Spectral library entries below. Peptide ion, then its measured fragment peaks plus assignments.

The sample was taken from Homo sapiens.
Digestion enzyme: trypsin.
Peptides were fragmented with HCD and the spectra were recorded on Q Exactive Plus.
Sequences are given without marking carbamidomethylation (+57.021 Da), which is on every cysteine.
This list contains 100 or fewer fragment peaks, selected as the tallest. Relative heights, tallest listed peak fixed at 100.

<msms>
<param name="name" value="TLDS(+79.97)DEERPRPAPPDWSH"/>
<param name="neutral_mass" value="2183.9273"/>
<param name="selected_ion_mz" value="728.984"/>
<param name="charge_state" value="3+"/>
<mz_array>129.102 130.065 136.062 136.072 141.102 152.056 152.068 153.040 156.076 159.091 164.093 166.072 166.298 169.097 187.144 213.086 215.139 225.098 230.076 238.121 241.081 243.108 259.091 261.044 298.138 312.048 315.204 330.058 342.130 360.139 384.226 413.167 429.188 438.394 553.257 573.287 581.831 586.604 586.707 591.276 624.952 636.518 658.334 662.632 679.322 690.320 696.322 702.325 702.664 709.845 722.829 738.320 758.361 779.374 787.380 793.370 793.918 807.877 821.393 828.397 829.891 838.889 850.372 859.879 868.381 878.877 879.392 892.906 906.421 922.930 927.904 928.404 931.435 936.912 943.444 951.946 952.451 957.443 966.436 975.455 993.457 1005.575 1006.920 1103.558 1630.175</mz_array>
<intensity_array>3 5 35 3 4 80 5 3 100 4 5 4 2 3 43 3 4 16 3 3 3 22 3 2 4 10 4 6 30 5 4 11 12 2 6 6 3 9 2 3 5 3 6 3 5 10 60 3 5 3 19 6 3 4 4 4 5 4 4 5 95 9 4 5 12 14 6 3 3 12 4 14 3 34 14 4 13 33 31 3 4 4 3 3 3</intensity_array>
<assignment>"" "" "" "" "internal PA-CO" "" "" "" "y1" "Imm-W" "" "" "" "internal PA" "a2" "internal PD" "b2" "y2-H2O" "" "" "internal EE-H2O" "y2" "internal EE" "" "" "" "" "" "" "" "" "" "y3" "" "" "" "" "" "" "b10-H3PO4++" "" "" "y11++" "" "" "" "prec-H3PO4+++" "" "" "" "" "y6" "" "" "y13++" "" "" "" "" "" "b15-H3PO4++" "" "" "" "" "b15++" "y15-H3PO4++" "" "y8" "b16-H3PO4++" "" "y15++" "" "y16-H3PO4++" "" "" "" "" "b17-H3PO4++" "" "y17-H3PO4++" "" "b17-NH3++" "" ""</assignment>
</msms>
How sure: 0.99